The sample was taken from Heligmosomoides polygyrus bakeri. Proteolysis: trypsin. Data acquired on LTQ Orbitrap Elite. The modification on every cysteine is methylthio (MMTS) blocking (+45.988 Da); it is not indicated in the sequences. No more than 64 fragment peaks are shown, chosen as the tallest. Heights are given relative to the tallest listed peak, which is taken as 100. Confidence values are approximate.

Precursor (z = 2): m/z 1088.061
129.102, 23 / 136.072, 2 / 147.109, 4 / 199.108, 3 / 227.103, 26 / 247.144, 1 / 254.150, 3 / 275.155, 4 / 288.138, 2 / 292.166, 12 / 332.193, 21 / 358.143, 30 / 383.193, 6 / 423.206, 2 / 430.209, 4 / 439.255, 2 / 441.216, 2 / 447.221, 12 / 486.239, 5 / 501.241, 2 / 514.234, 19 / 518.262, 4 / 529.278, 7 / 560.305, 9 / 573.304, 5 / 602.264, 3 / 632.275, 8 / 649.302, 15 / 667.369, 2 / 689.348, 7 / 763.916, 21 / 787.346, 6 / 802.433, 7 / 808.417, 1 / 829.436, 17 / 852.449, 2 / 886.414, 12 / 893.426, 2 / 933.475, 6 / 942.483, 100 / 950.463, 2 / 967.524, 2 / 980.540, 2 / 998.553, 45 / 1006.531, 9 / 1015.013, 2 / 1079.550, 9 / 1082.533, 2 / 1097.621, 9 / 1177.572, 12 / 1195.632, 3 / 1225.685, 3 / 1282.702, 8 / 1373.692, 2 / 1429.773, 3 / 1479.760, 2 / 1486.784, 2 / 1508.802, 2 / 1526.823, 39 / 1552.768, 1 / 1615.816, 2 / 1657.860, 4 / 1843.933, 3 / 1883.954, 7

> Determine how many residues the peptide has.
Its length is 19 residues.

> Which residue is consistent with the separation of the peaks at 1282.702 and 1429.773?
The residue matching the gap of 147.071 is phenylalanine (F), residue mass 147.068.

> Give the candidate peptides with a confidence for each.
{"YKPEMPFGQVPVLEIDGQK": "99%"}

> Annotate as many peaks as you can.
942.483 = y17^2, 998.553 = y9, 1526.823 = y14, 358.143 = internal PEM, 227.103 = internal PE, 129.102 = y1-18, 332.193 = y3, 763.916 = y14^2, 829.436 = y15^2, 649.302 = b5, 292.166 = b2, 1177.572 = b10, 447.221 = y4, 1079.550 = p-17^2, 560.305 = y5, 1006.531 = y18^2, 1097.621 = y10, 632.275 = b5-17, 1282.702 = y12, 689.348 = y6, 802.433 = y7, 529.278 = internal PFGQV, 1883.954 = y17, 933.475 = y17-18^2, 486.239 = internal KPEM, 1657.860 = y15, 518.262 = b4, 430.209 = internal PFGQ, 1429.773 = y13, 1843.933 = b16, 602.264 = internal PEMPF, 199.108 = internal PE-28, 1225.685 = y11, 893.426 = b7, 667.369 = internal PVLEID, 1615.816 = b14, 1373.692 = b12, 980.540 = y9-18, 1508.802 = y14-18, 1486.784 = b13, 439.255 = internal PVLE, 1015.013 = b18^2, 808.417 = b14^2

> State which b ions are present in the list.
b2, b4, b5, b7, b10, b12, b13, b14, b16 and b18.

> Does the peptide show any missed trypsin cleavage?
No, none.

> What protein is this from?
glutathione transferase (HPBE_LOCUS10558, A0A183FRS0), residues 42 to 60.

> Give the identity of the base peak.
At m/z 942.483 the ion is y17^2, which denotes the last 17 residues (PEMPFGQVPVLEIDGQK), charge 2+.